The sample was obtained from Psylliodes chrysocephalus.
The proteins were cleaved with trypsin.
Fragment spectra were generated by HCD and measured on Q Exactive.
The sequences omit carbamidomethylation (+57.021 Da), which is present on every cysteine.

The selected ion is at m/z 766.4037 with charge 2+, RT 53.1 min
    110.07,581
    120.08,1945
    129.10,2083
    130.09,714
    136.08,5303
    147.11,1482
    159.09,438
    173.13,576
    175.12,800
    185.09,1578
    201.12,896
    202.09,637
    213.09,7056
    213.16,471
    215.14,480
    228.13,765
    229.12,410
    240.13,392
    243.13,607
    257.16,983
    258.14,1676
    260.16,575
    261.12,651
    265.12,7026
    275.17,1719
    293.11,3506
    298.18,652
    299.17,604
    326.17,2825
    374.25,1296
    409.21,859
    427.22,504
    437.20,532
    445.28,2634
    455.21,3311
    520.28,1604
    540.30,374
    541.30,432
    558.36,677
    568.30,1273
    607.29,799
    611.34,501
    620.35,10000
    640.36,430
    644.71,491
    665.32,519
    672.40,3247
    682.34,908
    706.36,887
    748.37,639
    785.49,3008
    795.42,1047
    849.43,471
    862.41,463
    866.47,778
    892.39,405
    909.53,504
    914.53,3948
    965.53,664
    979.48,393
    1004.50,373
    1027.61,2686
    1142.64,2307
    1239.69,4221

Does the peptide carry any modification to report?
Nope.

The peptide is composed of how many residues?
Residue count: 13.

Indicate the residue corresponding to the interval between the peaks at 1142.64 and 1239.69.
Gap 97.05: proline (P), residue mass 97.05.

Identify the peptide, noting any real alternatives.
YEPDIEINIAVQK
Estimated confidence: 99%

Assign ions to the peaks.
147.11 [y1], 275.17 [y2], 445.28 [y4], 558.36 [y5], 672.40 [y6], 785.49 [y7], 914.53 [y8], 1027.61 [y9], 1142.64 [y10], 1239.69 [y11], 620.35 [y11^2+], 293.11 [b2], 129.10 [y1-18], 130.09 [y1-17], 257.16 [y2-18], 258.14 [y2-17], 611.34 [y11-18^2+], 265.12 [a2], 185.09 [int(PD-28)], 201.12 [int(DI-28)], 213.09 [int(PD)], 215.14 [int(IE-28)], 228.13 [int(IN)], 229.12 [int(DI)], 243.13 [int(IE)], 299.17 [int(NIA)], 326.17 [int(PDI)], 455.21 [int(EPDI)], 568.30 [int(PDIEI)], 682.34 [int(PDIEIN)], 136.08 [imm(Y)]

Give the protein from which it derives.
Ig-like domain-containing protein (PSYICH_LOCUS12261, A0A9P0GDE6), residues 182 to 194.

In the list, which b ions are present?
b2.

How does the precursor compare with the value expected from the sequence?
Theoretical m/z 766.4038; mass error -0.1 ppm.